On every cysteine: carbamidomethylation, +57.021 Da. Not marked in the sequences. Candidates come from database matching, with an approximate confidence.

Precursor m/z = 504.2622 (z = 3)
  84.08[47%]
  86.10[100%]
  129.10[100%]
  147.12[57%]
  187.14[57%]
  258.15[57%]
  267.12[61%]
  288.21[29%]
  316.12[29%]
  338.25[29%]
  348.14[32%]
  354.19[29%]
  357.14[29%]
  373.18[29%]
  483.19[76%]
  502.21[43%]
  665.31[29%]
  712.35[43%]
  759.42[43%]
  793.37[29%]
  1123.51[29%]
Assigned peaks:
mz,ion
759.42,y6
258.15,b2 +KE
373.18,b3 +N[+0.9840]
502.21,b4 +E
1123.51,b9
129.10,y1-H2O
Suggested sequence: KEN[+0.9840]EHIIEELQK
Confidence: uncertain, 40%
Could also be: anything else (uncertain, 60%)

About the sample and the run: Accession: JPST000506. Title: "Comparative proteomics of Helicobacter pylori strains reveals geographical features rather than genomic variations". Experimental condition: organism: Helicobacter pylori. The digest was prepared with trypsin.